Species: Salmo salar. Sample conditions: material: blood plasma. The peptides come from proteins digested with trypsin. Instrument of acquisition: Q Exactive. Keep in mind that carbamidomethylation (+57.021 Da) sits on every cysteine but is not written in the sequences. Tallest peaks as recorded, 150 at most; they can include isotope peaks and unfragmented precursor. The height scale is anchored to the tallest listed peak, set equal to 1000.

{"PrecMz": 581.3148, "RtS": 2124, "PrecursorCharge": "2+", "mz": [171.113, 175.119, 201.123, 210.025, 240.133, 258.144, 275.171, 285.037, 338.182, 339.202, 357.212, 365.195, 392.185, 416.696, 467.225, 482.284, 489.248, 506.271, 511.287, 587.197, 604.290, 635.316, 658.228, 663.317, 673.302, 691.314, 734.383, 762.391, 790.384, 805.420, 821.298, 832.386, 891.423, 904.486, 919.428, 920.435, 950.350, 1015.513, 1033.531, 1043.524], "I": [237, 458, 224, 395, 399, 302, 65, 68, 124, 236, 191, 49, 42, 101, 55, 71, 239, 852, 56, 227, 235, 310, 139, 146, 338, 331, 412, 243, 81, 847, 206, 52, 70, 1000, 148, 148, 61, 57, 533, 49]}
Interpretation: KEVAVEPSFR [0.99]
Molecular formula: C52H84N14O16; Calculated mass: 1160.6190 Da; Error: -3.4 ppm; Explained intensity: 62%; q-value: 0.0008; Protein's organism: Salmo salar; Measured neutral mass: 1160.615 Da; Order not shown by the fragments: P7-F9
Marked peaks:
| m/z | ion |
|---|---|
| 171.113 | int VA |
| 175.119 | y1 |
| 240.133 | b2-H2O |
| 258.144 | b2 |
| 339.202 | b3-H2O |
| 357.212 | b3 |
| 489.248 | y4-NH3 |
| 506.271 | y4 |
| 635.316 | y5 |
| 734.383 | y6 |
| 805.420 | y7 |
| 904.486 | y8 |
| 1015.513 | y9-H2O |
| 1033.531 | y9 |